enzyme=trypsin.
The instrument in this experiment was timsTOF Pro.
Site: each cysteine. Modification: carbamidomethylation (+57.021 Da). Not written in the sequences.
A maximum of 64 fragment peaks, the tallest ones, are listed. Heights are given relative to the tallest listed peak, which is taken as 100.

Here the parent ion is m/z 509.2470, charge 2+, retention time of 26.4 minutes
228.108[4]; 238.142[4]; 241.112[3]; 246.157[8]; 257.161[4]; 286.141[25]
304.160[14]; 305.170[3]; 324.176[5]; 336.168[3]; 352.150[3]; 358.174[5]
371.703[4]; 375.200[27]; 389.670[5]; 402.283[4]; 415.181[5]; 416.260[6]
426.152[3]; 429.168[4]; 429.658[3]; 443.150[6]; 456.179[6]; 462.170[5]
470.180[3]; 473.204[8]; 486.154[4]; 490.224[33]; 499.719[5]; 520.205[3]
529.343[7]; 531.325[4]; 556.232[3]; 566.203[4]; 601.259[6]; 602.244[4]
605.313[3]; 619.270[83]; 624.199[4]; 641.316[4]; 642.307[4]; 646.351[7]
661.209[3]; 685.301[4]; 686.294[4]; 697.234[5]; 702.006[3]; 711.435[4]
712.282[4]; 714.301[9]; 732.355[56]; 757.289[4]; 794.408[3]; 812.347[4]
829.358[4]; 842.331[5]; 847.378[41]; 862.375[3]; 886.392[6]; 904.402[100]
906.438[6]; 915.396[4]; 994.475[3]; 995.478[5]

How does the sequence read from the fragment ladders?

The neutral mass is 1016.479 Da for the 2+ precursor at m/z 509.2470.

y ions in order from the C-terminus, measured from water plus a proton (19.018):
y2 246.157: +227.139 = maybe A + R, or L/I + N, or Q + V; order not shown
y3 375.200: +129.043 = E
y4 490.224: +115.024 = D
y5 619.270: +129.046 = E
y6 732.355: +113.085 = L/I
y7 847.378: +115.023 = D
y8 904.402: +57.024 = G
Between the last y ion and the whole peptide (MH+): 113.08 = L/I

The steps fix LGDLEDE<gap 227.139>, where a mass stands for residues that they leave open. Leu and Ile weigh the same, so both are written L.

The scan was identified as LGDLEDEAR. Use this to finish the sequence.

The gap of 227.139 is AR, calculated 227.138.
Its calculated mass is 1016.477 Da, and the precursor gives 1016.479.

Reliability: high
Assigned peaks:
y2 246.157
y3 375.200
y4 490.224
y5 619.270
y6 732.355
y7 847.378
y8 904.402
b3 286.141
y3-17 358.174
y4-17 473.204
y5-18 601.259
y5-17 602.244
y8-18 886.392
int GDLE 415.181